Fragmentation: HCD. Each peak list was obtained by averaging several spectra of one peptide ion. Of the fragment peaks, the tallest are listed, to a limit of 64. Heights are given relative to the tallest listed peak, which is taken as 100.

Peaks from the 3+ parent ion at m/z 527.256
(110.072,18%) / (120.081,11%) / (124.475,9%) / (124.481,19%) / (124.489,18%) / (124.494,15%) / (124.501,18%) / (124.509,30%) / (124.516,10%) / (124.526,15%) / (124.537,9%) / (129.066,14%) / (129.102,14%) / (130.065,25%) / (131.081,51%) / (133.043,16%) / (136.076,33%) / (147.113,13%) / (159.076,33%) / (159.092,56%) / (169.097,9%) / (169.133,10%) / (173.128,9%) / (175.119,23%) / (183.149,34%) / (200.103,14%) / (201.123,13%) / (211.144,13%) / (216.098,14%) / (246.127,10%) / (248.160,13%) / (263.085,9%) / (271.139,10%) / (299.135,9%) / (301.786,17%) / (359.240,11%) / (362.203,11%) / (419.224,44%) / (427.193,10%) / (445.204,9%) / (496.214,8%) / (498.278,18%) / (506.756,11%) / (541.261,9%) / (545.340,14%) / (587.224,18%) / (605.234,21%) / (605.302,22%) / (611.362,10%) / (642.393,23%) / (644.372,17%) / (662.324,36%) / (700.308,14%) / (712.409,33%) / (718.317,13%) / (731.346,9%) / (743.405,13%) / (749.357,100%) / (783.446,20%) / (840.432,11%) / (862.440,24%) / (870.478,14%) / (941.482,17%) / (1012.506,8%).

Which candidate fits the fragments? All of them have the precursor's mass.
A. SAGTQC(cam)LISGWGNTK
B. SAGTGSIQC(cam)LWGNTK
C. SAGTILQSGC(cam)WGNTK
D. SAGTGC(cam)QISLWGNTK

Option: A; peptide: SAGTQC(cam)LISGWGNTK. b and y ions matched in the spectrum: 13 for A, 7 for B, 7 for C and 7 for D.

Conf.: very high, 99%
Explained peaks: 129.066 [internal AG] | 129.102 [y1-H2O] | 131.081 [a2] | 133.043 [C(cam) immonium] | 147.113 [y1] | 159.076 [b2] | 159.092 [W immonium] | 173.128 [internal IS-CO] | 201.123 [internal IS] | 216.098 [b3] | 248.160 [y2] | 299.135 [b4-H2O] | 362.203 [y3] | 419.224 [y4] | 427.193 [b5-H2O] | 445.204 [b5] | 587.224 [b6-H2O] | 605.234 [b6] | 605.302 [y5] | 662.324 [y6] | 700.308 [b7-H2O] | 718.317 [b7] | 731.346 [y7-H2O] | 749.357 [y7] | 862.440 [y8]